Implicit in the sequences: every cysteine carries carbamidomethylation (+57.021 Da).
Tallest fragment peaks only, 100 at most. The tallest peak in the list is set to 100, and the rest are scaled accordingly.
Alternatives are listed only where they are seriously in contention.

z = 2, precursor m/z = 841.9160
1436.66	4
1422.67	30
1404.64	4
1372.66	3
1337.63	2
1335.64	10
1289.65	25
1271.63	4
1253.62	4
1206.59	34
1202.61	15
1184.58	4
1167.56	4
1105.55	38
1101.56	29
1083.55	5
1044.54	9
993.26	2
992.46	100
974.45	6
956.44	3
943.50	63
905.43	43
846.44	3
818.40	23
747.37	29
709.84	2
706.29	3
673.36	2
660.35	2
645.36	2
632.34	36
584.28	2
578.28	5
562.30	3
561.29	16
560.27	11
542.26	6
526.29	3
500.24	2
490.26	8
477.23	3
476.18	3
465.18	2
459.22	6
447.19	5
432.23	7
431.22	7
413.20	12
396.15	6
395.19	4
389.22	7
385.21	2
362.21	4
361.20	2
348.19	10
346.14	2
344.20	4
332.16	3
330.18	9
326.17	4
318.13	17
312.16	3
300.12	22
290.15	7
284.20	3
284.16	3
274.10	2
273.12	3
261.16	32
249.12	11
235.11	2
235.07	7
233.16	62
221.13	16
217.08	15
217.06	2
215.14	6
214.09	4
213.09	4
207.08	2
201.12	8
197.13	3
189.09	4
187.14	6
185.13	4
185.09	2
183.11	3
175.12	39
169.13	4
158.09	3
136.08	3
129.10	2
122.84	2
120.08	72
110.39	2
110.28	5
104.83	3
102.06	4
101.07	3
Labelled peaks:
E immonium: 102.06
F immonium: 120.08
y1-NH3: 158.09
y1: 175.12
internal LS-H2O: 183.11
internal TL-CO: 187.14
internal SE-CO: 189.09
internal TL-H2O: 197.13
internal LS: 201.12
internal TL: 215.14
internal SE: 217.08
a2: 233.16
b2: 261.16
y2-NH3: 273.12
internal SAD: 274.10
y2: 290.15
internal SET-H2O: 300.12
internal SET: 318.13
b3-H2O: 330.18
b3: 348.19
y3: 389.22
b4-H2O: 459.22
b4: 477.23
y4: 490.26
b5-H2O: 560.27
b5: 578.28
y6: 632.34
b6-H2O: 673.36
y7: 747.37
y8: 818.40
y9: 905.43
y10-H2O: 974.45
y10: 992.46
y11: 1105.55
y12: 1206.59
y13: 1335.64
y14: 1422.67
Best hit: FLSETLSSADAATVDR, probability 99%
Formula: C71H115N19O28
Theoretical neutral mass: 1681.8159 Da
Precursor error: +0.9 ppm
Explained intensity: 66%
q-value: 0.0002
Protein's organism: Chlorella vulgaris
Measured neutral mass: 1681.817 Da
Looks chimeric with: TFM(+15.99)STGTPVSVEAWR (2+, m/z 842.90): b2 249.12, y2 361.20, y3 432.23, y5 660.35, y8 943.50, y9 1044.54, y10 1101.56, y11 1202.61, y12 1289.65

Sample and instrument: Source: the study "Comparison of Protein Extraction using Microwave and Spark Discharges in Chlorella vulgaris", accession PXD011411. The sample was prepared from Chlorella vulgaris. Proteins were proteolysed with trypsin. Instrument: Q Exactive (fragmentation by HCD).